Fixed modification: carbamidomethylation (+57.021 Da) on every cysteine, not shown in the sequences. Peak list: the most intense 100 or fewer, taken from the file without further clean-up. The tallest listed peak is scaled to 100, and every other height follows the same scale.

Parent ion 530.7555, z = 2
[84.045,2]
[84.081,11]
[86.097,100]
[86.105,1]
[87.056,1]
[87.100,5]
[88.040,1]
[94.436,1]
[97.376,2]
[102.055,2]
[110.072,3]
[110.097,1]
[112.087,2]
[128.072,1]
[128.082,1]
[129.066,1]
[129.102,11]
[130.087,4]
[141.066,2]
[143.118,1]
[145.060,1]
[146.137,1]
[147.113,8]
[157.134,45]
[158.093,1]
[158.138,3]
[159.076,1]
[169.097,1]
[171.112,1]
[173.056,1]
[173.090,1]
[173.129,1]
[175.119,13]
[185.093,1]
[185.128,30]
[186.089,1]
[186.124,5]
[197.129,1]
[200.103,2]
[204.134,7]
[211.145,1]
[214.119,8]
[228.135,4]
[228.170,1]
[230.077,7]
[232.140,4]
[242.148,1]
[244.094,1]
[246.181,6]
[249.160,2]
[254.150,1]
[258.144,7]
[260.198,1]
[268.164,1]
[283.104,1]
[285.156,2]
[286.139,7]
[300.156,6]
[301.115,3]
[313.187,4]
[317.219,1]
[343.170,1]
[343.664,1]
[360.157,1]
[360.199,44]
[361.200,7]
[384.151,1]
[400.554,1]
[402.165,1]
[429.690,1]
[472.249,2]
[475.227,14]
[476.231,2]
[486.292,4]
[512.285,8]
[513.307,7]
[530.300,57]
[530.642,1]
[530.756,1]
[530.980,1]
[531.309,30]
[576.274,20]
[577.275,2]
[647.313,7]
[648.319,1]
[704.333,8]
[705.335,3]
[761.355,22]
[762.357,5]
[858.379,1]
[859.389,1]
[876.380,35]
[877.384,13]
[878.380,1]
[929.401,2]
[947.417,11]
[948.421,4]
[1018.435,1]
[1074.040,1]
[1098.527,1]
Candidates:
* LADGGATN[+0.9840]QGR, probability 98%
Modifications: deamidation on N8; Molecular formula: C41H69N15O18; Monoisotopic mass: 1059.4945 Da; Share of listed intensity explained: 65%; Bond coverage: 10 of 10; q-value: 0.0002; Protein: Galectin-3-binding protein (LGALS3BP, Q08380); Position in protein: 26-36; Order taken from the database: none
Labelled peaks: 86.097 is immonium L/I, 157.134 is a2, 360.199 is y3, 876.380 is y9, 185.128 is b2, 761.355 is y8, 576.274 is y5, 475.227 is y4, 175.119 is y1, 877.384 is y9 M+1, 947.417 is y10, 704.333 is y7, 230.077 is internal DGG, 361.200 is y3 M+1, 647.313 is y6, 300.156 is b3, 762.357 is y8 M+1, 87.100 is immonium L/I M+1, 948.421 is y10 M+1, 232.140 is y2, 705.335 is y7 M+1, 301.115 is internal N[+0.9840]QG, 158.138 is a2 M+1, 476.231 is y4 M+1, 577.275 is y5 M+1, 929.401 is y10-H2O, 112.087 is immonium R-NH3, 84.045 is immonium Q-NH3, 858.379 is y9-H2O, 648.319 is y6 M+1, 173.056 is internal DG, 343.170 is y3-NH3, 343.664 is y7-H2O^2+, 429.690 is y9-H2O^2+, 158.093 is y1-NH3, 859.389 is y9-H2O M+1, 88.040 is immonium D, 186.089 is internal QG, 129.066 is internal GA, 402.165 is internal TN[+0.9840]QG, 244.094 is internal N[+0.9840]Q, 878.380 is y9 M+2, 173.090 is internal AT, 530.756 is precursor^2+, 145.060 is internal DG-CO

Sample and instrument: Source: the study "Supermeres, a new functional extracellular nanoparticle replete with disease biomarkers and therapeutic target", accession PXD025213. The sample analysed here came from Homo sapiens. Enzyme used for proteolysis: trypsin. Fragmentation was carried out by HCD, with Q Exactive Plus as the instrument.